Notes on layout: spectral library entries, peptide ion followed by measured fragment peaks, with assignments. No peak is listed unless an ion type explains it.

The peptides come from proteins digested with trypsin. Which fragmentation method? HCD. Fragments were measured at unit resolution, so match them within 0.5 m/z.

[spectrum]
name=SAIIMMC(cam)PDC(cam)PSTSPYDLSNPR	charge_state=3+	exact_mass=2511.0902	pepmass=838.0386
        #  m/z (Th)  Relative Annotation
        1    157.15       8.7    y1-H2O
        2    159.17      19.0        b2
        3    254.20      10.0 b3-H2O or y2-H2O
        4    272.20      59.7  y2 or b3
        5    385.25      17.3        b4
        6    386.33       7.9        y3
        7    473.30      16.0        y4
        8    516.34      15.9        b5
        9    586.40      37.7        y5
       10    587.44      15.5    y5 M+1
       11    701.44      25.0        y6
       12    702.42       8.6    y6 M+1
       13    864.53      13.9        y7
       14    961.67     100.0        y8
       15    962.66      49.1    y8 M+1
       16   1048.68      28.2        y9
       17   1049.71      18.9    y9 M+1
       18   1149.76      11.9       y10
       19   1150.73      10.4   y10 M+1
       20   1236.74       9.2       y11
ID confidence: near certain

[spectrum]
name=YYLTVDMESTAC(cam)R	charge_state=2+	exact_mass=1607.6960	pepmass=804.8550
        #  m/z (Th)  Relative Annotation
        1    175.12      12.5        y1
        2    299.21     100.0        a2
        3    318.17       9.2    y2-NH3
        4    327.20      56.6        b2
        5    406.35       7.1        y3
        6    594.39      25.9        y5
        7    595.31       6.9    y5 M+1
        8    723.45      11.5        y6
        9    724.40       6.7    y6 M+1
       10    854.51      61.8        y7
       11    855.46      16.4    y7 M+1
       12    952.48       7.6    y8-NH3
       13    969.50      70.2        y8
       14    970.49      26.3    y8 M+1
       15   1068.60      33.0        y9
       16   1069.60      18.5    y9 M+1
       17   1169.68      47.4       y10
       18   1170.68      24.7   y10 M+1
       19   1264.79      10.0   y11-H2O
       20   1282.79      35.8       y11
       21   1283.78      21.4   y11 M+1
ID confidence: near certain

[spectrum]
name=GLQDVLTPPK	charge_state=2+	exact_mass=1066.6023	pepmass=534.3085
        #  m/z (Th)  Relative Annotation
        1    129.12       3.8    y1-H2O
        2    143.16      58.6        a2
        3    147.12       7.8        y1
        4    171.17      14.7        b2
        5    226.22       8.3    y2-H2O
        6    244.22      34.0        y2
        7    299.20       4.2        b3
        8    323.23       4.2    y3-H2O
        9    341.25     100.0        y3
       10    414.25       2.9        b4
       11    424.26       2.6    y4-H2O
       12    442.36       8.3        y4
       13    555.34       4.4        y5
       14    654.44       4.0        y6
       15    769.53      10.7        y7
       16    770.49       2.5    y7 M+1
       17    880.57       2.3    y8-NH3
ID confidence: near certain